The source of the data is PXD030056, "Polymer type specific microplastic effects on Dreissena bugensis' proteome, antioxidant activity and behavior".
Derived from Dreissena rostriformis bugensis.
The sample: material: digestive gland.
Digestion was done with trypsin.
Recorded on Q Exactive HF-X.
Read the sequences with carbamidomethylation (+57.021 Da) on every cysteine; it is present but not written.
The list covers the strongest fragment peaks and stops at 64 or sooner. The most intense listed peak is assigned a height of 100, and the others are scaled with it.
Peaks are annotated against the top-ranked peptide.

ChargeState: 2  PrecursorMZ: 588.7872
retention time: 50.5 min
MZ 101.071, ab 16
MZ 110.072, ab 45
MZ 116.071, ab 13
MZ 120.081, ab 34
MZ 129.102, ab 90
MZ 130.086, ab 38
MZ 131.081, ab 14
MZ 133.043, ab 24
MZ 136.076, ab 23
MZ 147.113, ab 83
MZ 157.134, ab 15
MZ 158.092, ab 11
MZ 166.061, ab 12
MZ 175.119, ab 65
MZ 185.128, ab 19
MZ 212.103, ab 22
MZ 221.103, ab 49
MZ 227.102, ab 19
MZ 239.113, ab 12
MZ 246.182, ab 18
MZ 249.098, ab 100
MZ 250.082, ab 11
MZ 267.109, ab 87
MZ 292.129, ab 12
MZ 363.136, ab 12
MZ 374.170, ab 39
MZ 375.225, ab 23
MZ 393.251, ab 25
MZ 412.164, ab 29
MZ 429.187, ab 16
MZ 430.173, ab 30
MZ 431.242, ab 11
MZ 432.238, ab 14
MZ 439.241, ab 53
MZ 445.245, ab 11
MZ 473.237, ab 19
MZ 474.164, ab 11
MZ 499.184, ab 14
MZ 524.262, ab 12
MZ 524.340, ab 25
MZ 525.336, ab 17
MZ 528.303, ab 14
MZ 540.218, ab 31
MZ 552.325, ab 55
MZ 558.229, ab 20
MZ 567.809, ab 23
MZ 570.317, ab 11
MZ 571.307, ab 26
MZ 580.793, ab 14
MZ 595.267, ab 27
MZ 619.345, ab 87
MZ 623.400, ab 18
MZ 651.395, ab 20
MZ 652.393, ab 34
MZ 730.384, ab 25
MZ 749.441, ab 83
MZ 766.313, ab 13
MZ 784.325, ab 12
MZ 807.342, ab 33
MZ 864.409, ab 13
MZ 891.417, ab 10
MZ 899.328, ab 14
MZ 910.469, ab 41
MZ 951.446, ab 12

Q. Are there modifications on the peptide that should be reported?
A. None to report.

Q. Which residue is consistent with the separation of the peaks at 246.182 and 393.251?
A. That is a gap of 147.069, so it matches phenylalanine (F) (residue mass 147.068).

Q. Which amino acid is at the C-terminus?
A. Lysine, K.

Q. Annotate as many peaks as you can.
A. y1 = 147.113, y2 = 246.182, y3 = 393.251, y5 = 619.345, y7 = 910.469, y8++ = 524.262, b2 = 267.109, b3 = 430.173, b4 = 558.229, b6 = 784.325, y1-H2O = 129.102, y1-NH3 = 130.086, y6-NH3 = 730.384, b2-H2O = 249.098, b3-H2O = 412.164, b4-H2O = 540.218, b6-H2O = 766.313, a2 = 239.113, int(PE) = 227.102, int(YQ) = 292.129, int(PEF) = 374.170, int(HYQ) = 429.187, int(PEFV) = 473.237, imm Q = 101.071, imm H = 110.072, imm F = 120.081, imm Y = 136.076

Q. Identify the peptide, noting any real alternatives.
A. EHYQPEFVK - 99%

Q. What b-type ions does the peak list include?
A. b2, b3, b4 and b6.

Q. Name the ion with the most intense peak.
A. That's b2-H2O at m/z 249.098, in other words the first 2 residues (EH), charge 1+ after loss of water.